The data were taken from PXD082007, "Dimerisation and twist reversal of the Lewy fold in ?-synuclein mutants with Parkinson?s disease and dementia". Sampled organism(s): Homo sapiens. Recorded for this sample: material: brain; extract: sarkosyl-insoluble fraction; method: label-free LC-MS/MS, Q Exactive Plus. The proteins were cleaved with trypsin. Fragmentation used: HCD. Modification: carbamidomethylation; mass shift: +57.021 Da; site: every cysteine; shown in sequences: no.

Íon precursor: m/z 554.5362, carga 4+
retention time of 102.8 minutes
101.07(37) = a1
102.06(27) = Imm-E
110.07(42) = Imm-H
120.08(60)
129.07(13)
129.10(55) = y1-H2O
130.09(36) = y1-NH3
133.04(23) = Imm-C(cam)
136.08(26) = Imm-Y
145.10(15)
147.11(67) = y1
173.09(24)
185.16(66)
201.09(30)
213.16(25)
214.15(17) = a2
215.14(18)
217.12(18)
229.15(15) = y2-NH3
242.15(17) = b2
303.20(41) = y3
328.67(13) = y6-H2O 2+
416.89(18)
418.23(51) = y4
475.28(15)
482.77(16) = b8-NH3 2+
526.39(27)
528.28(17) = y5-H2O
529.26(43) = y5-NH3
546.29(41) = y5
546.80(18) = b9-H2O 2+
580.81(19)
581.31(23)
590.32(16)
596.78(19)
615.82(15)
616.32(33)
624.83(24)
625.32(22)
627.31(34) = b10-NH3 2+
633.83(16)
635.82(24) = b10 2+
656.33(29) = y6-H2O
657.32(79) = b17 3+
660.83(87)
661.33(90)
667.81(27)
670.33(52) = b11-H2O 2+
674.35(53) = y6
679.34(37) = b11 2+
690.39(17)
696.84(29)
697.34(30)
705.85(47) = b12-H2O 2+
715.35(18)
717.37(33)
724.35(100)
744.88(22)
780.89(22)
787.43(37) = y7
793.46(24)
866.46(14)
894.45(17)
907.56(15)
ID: QIHAVRYLECSALQQDGVK
Assignment confidence: 99%
Monoisotopic mass: 2214.1215 Da | Error: -2.6 ppm | Share of listed intensity explained: 48% | Taxon: Homo sapiens | Observed mass: 2214.116 Da | Order not fixed by the main ion series: Q1-I2, H3-C10